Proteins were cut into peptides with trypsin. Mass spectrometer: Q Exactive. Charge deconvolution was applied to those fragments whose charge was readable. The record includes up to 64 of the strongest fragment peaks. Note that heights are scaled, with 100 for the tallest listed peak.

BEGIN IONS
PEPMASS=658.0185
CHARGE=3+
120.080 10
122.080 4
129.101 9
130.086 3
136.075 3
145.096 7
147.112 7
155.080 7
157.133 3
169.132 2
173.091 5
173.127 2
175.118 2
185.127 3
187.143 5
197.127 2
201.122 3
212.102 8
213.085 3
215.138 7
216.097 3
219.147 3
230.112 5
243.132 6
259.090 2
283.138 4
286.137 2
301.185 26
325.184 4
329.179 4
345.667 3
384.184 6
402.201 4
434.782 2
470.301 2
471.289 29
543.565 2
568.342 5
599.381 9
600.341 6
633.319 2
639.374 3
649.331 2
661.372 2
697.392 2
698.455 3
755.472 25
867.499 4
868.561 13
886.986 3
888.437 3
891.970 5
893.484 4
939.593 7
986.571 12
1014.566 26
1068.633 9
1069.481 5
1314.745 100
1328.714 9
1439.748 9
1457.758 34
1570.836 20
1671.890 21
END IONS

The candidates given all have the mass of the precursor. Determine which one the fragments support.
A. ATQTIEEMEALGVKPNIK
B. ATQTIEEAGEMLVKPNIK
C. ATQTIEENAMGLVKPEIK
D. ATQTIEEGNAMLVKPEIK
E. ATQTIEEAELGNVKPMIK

Option A, ATQTIEEMEALGVKPNIK. Matched b and y ions stand at 16 for A, 11 for B, 8 for C, 8 for D and 8 for E.

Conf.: 99%
Fragment assignments:
y1	147.112
y4	471.289
y5	599.381
y6	698.455
y7	755.472
y8	868.561
y8^2	434.782
y9	939.593
y9^2	470.301
y10	1068.633
y11^2	600.341
y12	1328.714
y13	1457.758
y14	1570.836
y15	1671.890
b2	173.091
y1-H2O	129.101
y1-NH3	130.086
y13-H2O	1439.748
y16-NH3^2	891.970
b2-H2O	155.080
b3-H2O	283.138
b4-H2O	384.184
a2	145.096
internal AL-CO	157.133
internal AL	185.127
internal TI-CO	187.143
internal TI-H2O	197.127
internal PN	212.102
internal TI	215.138
internal TQ	230.112
internal IE	243.132
internal EE	259.090
internal PNI	325.184